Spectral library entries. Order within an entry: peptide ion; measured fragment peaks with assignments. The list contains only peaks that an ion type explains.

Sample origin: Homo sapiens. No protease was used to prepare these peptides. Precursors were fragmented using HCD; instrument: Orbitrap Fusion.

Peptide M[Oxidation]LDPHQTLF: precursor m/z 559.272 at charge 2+
84.045 19 imm(Q-NH3)
86.097 100 imm(L/I)
101.072 21 imm(Q)
110.072 37 imm(H)
120.082 69 imm(F)
166.088 73 y1
197.130 17 b2-CH4SO
207.126 18 internal PH-CO
233.134 54 a2
235.121 54 internal PH
261.129 38 b2
266.127 17 internal HQ
279.174 17 y2
312.159 24 b3-CH4SO
363.182 21 internal PHQ
369.669 8 b6^2+
376.158 31 b3
411.189 17 b7-H2O^2+
420.196 25 b7^2+
464.229 22 internal PHQT
467.731 23 b8-H2O^2+
476.737 78 b8^2+
527.279 20 parent-CH4SO^2+
546.273 8 b5-CH4SO
550.272 15 parent-H2O^2+
577.316 9 internal PHQTL
610.270 13 b5
645.342 9 y5
738.332 14 b6
742.396 39 y6
821.371 18 b7-H2O
839.382 42 b7
857.424 17 y7
952.467 39 b8
Confidence in the match: secure, 99%